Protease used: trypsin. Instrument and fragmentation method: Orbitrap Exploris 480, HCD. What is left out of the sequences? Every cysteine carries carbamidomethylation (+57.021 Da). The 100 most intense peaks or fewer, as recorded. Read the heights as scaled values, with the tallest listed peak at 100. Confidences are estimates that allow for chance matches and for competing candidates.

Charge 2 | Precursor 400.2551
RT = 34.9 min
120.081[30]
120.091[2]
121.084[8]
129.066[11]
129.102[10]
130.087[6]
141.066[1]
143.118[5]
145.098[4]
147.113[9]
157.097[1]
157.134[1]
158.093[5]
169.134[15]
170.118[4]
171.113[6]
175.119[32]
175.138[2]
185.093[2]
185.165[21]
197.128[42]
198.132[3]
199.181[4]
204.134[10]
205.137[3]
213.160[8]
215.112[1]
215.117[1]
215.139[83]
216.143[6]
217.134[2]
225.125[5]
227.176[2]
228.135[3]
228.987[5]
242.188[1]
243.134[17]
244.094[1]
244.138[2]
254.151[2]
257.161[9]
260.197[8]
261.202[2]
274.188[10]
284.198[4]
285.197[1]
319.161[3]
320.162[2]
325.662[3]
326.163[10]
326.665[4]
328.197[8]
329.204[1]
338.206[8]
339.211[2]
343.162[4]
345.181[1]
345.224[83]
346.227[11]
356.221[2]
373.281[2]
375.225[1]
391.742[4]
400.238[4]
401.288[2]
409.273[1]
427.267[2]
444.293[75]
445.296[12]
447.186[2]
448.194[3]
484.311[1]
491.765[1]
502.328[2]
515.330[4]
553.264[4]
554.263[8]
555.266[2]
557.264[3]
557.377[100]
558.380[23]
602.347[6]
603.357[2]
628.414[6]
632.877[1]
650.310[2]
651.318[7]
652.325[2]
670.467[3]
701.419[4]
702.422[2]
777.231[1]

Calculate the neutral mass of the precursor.
With 1.00728 as the proton mass, (m/z − 1.00728) × 2 = 798.496 Da.

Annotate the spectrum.
175.119 y1 +R, 274.188 y2 +V, 345.224 y3 +A, 444.293 y4 +V, 557.377 y5 +L, 670.467 y6 +I, 243.134 b2 +EI, 356.221 b3 +L, 158.093 y1-NH3, 257.161 y2-NH3, 328.197 y3-NH3, 427.267 y4-NH3, 225.125 b2-H2O, 338.206 b3-H2O, 215.139 a2, 391.742 precursor-NH3++, 143.118 int(VA-CO), 171.113 int(VA), 185.165 int(LV-CO), 199.181 int(IL-CO), 213.160 int(LV), 227.176 int(IL), 284.198 int(LVA), 216.143 a2 iso1, 244.138 b2 iso1, 329.204 y3-NH3 iso1, 339.211 b3-H2O iso1, 346.227 y3 iso1, 445.296 y4 iso1, 558.380 y5 iso1

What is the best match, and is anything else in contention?
EILVAVR (0.99)

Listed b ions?
b2 and b3.

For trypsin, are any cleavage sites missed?
Zero.